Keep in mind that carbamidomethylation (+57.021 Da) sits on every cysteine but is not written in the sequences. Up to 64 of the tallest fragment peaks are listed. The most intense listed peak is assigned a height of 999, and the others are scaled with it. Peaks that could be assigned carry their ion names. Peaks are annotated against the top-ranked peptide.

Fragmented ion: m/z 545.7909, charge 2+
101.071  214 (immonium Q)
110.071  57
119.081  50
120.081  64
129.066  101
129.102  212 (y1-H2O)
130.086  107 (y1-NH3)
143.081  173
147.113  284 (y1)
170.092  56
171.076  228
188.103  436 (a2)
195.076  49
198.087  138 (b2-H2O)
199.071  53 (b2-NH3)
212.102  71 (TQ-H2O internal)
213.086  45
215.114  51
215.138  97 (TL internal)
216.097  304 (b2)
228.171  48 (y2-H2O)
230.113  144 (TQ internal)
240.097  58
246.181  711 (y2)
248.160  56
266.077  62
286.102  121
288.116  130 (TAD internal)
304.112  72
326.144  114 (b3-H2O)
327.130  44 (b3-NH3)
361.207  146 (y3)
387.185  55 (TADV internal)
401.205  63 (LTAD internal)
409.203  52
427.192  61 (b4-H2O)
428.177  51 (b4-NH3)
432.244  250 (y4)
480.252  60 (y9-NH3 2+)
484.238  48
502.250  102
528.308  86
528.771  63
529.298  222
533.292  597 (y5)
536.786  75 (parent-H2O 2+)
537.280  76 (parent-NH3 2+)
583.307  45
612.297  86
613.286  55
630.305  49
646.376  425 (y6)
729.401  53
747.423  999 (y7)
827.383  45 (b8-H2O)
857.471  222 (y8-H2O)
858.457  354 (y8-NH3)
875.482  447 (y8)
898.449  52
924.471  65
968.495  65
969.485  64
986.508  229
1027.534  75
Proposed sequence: NTQTLTADVK
Probability: 99%
PTMs: none
Elemental formula: C45H79N13O18
Calculated mass: 1089.5666 Da
Precursor mass error: +0.6 ppm
Intensity explained: 73%
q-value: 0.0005
Residues whose order the peaks leave open: N1-T2

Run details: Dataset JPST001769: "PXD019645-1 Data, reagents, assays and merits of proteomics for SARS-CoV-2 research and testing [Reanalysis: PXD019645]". Proteins were cut into peptides with trypsin. Spectra from Orbitrap Fusion Lumos.